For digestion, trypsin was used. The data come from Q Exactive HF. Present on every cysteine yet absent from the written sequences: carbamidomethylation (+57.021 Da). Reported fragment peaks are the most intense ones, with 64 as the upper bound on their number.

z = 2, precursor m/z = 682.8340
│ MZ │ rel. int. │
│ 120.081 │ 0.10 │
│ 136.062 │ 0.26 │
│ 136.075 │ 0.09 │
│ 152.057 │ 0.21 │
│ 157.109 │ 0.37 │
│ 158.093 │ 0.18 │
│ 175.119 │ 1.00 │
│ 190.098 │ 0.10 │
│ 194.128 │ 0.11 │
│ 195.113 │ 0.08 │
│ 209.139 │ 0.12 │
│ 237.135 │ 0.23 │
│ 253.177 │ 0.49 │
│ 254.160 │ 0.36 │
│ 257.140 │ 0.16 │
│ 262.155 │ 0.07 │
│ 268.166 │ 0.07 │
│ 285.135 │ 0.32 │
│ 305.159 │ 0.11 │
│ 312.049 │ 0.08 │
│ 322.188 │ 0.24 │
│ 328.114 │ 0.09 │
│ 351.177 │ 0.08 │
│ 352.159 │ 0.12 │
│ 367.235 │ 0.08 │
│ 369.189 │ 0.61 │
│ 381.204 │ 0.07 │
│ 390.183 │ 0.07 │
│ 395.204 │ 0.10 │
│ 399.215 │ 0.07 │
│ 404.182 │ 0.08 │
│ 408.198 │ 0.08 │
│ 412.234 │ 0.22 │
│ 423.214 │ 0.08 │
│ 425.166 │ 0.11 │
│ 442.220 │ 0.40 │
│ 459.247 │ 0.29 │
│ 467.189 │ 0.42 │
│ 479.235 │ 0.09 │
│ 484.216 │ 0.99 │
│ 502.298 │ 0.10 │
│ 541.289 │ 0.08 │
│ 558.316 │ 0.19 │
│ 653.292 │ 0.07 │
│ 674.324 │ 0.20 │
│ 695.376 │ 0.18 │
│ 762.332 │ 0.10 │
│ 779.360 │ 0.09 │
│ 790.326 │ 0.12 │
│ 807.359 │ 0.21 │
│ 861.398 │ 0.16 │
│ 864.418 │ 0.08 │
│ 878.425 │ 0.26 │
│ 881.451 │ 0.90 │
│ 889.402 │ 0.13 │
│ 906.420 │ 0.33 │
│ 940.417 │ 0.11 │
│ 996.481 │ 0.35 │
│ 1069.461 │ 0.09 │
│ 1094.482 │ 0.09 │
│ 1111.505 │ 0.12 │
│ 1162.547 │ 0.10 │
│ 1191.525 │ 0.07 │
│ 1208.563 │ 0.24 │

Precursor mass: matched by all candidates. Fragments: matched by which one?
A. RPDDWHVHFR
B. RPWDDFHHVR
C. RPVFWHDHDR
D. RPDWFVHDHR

A (RPDDWHVHFR).

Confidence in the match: 99%
Interpreted peaks: 175.119: y1, 484.216: b4, 881.451: y6, 369.189: b3, 467.189: b4-17, 442.220: y3-17, 157.109: y1-18, 254.160: b2, 996.481: y7, 906.420: b7, 285.135: internal HF, 459.247: y3, 878.425: a7, 1208.563: y9, 322.188: y2, 237.135: b2-17, 807.359: b6, 674.324: prec-17^2, 558.316: y4, 695.376: y5, 158.093: y1-17, 257.140: internal HF-28, 889.402: b7-17, 352.159: b3-17, 790.326: b6-17, 1111.505: y8, 305.159: y2-17, 120.081: immonium F, 328.114: internal PDD, 1094.482: y8-17, 779.360: a6, 423.214: internal WHV, 541.289: y4-17, 404.182: b6^2, 351.177: b3-18, 1191.525: y9-17